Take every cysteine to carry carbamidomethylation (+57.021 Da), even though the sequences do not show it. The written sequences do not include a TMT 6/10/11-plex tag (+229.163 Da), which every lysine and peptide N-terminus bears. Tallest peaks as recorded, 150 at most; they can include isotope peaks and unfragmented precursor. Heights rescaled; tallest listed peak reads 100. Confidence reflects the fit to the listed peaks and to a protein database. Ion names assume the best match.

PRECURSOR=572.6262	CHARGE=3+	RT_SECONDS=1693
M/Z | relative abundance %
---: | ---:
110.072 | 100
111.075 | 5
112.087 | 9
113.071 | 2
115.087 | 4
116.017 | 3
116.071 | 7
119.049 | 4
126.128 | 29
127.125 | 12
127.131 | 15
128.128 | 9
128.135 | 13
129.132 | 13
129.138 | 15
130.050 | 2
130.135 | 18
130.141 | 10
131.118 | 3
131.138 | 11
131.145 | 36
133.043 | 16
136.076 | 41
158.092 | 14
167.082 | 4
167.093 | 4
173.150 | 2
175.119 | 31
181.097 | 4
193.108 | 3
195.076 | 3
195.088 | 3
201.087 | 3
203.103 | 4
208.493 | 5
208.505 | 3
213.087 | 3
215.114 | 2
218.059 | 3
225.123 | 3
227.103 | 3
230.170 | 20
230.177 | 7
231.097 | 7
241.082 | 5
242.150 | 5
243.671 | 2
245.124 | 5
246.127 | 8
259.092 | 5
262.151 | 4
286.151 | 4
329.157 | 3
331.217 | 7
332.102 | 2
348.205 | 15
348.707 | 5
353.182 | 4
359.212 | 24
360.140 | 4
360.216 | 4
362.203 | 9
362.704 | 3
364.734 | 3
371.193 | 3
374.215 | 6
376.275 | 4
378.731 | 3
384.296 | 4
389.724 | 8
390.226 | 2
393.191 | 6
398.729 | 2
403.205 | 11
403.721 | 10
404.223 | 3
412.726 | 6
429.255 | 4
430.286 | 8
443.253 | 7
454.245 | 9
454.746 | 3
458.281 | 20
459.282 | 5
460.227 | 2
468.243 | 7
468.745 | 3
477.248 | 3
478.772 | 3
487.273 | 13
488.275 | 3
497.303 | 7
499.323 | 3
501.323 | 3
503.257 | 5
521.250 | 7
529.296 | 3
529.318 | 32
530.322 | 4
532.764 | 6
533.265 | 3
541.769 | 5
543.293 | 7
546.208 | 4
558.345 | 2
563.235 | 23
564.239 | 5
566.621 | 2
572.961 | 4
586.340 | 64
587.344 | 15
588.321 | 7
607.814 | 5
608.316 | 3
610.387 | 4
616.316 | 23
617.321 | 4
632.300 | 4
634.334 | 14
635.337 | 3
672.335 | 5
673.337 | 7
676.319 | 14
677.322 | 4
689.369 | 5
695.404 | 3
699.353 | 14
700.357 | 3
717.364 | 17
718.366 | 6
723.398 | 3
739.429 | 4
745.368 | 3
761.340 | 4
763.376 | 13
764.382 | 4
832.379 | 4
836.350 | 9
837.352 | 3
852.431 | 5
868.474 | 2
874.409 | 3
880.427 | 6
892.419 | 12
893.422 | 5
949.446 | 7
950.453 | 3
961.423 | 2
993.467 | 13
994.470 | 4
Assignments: 175.119 [y1 +R], 262.151 [y2 +S], 393.191 [y3 +M], 521.250 [y4 +Q], 634.334 [y5 +L], 763.376 [y6 +Q(deam)], 892.419 [y7 +E], 993.467 [y8 +T], 359.212 [b1 +E], 458.281 [b2 +V], 529.318 [b3 +A], 586.340 [b4 +G], 723.398 [b5 +H], 362.203 [b5(2+)], 412.726 [b6(2+) +T], 477.248 [b7(2+) +E], 541.769 [b8(2+) +Q(deam)], 158.092 [y1-NH3], 245.124 [y2-NH3], 745.368 [y6-H2O], 874.409 [y7-H2O], 403.721 [b6-H2O(2+)], 468.243 [b7-H2O(2+)], 532.764 [b8-H2O(2+)], 331.217 [a1], 430.286 [a2], 501.323 [a3], 558.345 [a4], 695.404 [a5], 566.621 [p-H2O(3+)], 167.093 [GH-CO internal], 195.088 [GH internal], 203.103 [TE-CO internal], 213.087 [TE-H2O internal], 231.097 [TE internal], 241.082 [EQ(deam)-H2O internal], 242.150 [LQ internal], 259.092 [EQ(deam) internal], 360.140 [TEQ(deam) internal], 371.193 [Q(deam)LQ internal], 110.072 [Imm-H], 112.087 [Imm-R-NH3], 230.170 [tag ion], 126.128 [reporter], 127.125 [reporter], 127.131 [reporter], 128.128 [reporter], 128.135 [reporter], 129.132 [reporter], 129.138 [reporter], 130.135 [reporter], 130.141 [reporter], 131.138 [reporter], 131.145 [reporter], 111.075 [Imm-H+i], 360.216 [b1+i], 362.704 [b5(2+)+i], 404.223 [b6-H2O(2+)+i], 459.282 [b2+i], 468.745 [b7-H2O(2+)+i], 530.322 [b3+i], 533.265 [b8-H2O(2+)+i], 587.344 [b4+i], 635.337 [y5+i], 764.382 [y6+i], 893.422 [y7+i], 994.470 [y8+i]
Match: EVAGHTEQ(deam)LQMSR (confident)
Monoisotopic mass: 1714.8511 Da
Intensity explained: 61%
Bonds covered: 12 of 12
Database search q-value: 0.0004
Source protein: Keratin, type I cytoskeletal 19 (KRT19, P08727)
Neutral mass: 1714.857 Da
Order not shown by the fragments: none

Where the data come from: Source organism: Homo sapiens. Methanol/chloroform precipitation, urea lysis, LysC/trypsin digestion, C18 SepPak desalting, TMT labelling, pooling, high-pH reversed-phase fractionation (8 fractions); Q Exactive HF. Experimental condition: run type: fraction series; material: cells; fraction: 1. enzyme=trypsin. Instrument: Q Exactive HF, HCD.